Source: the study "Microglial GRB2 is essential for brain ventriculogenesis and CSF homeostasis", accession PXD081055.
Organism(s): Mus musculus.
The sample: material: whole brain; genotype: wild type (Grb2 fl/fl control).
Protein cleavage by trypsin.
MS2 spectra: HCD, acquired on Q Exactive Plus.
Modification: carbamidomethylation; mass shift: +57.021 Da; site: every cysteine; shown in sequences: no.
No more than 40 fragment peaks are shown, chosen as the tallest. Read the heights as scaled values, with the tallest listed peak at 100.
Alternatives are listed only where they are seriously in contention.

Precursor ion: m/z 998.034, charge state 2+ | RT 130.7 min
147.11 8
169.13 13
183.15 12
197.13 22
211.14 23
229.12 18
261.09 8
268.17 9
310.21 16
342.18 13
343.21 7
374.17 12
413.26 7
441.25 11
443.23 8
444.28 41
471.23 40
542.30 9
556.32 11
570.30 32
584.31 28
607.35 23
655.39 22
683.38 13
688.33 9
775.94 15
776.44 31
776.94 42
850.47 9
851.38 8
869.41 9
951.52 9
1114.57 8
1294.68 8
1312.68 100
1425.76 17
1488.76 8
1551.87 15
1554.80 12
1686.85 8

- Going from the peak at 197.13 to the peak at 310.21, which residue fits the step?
  Gap of 113.08 observed, consistent with residue mass 113.08 for leucine or isoleucine (L/I).

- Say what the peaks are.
  147.11 (y1), 169.13 (a2), 183.15 (int PL-CO), 197.13 (b2), 211.14 (int PL), 261.09 (int ME), 310.21 (b3), 374.17 (int LME), 413.26 (a4), 441.25 (b4), 444.28 (y4), 471.23 (int PLME), 542.30 (a5), 570.30 (b5), 584.31 (int PLMEL), 607.35 (y5), 655.39 (a6), 683.38 (b6), 850.47 (y8), 951.52 (y9), 1114.57 (y10), 1294.68 (y12-H2O), 1312.68 (y12), 1425.76 (y13), 1554.80 (y14)

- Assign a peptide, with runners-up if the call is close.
  VPLMELPTYTGSVYPTVK (confidence 99%)

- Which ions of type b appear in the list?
  b2, b3, b4, b5 and b6.

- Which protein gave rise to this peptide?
  A-type potassium channel modulatory protein DPP6 (Dpp6, Q9Z218), residues 262 to 279.

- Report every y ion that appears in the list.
  y1, y4, y5, y8, y9, y10, y12, y13 and y14.